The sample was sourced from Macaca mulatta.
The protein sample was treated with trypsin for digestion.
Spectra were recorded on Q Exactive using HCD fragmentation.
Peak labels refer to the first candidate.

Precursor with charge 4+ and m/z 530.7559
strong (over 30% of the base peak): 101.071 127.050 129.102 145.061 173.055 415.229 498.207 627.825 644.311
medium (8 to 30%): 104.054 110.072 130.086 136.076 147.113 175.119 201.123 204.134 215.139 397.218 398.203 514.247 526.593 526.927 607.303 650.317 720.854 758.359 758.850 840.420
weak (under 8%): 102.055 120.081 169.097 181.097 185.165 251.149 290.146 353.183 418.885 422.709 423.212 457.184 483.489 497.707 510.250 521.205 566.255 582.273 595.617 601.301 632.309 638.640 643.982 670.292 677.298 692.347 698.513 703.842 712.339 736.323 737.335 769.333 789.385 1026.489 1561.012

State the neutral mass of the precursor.
From (m/z − 1.00728) × 4 we get 2118.994 Da.

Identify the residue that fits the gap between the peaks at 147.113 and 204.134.
Between the peaks lies a gap of 57.021, matching glycine (G), for which the residue mass is 57.021.

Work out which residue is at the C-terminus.
Lysine, symbol K.

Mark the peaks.
y1 at 147.113, y2 at 204.134, y4 at 415.229, y11^2+ at 627.825, y11^3+ at 418.885, y12^2+ at 692.347, y13^2+ at 720.854, y14^2+ at 789.385, y14^3+ at 526.593, y16^3+ at 607.303, b2 at 173.055, y1-18 at 129.102, y1-17 at 130.086, y4-18 at 397.218, y4-17 at 398.203, y13-17^2+ at 712.339, a2 at 145.061, imm(Q) at 101.071, imm(E) at 102.055, imm(H) at 110.072, y14^3+ 13C at 526.927

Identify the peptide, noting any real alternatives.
{"GDQELHGEPTRIQEDPNGK": 0.99}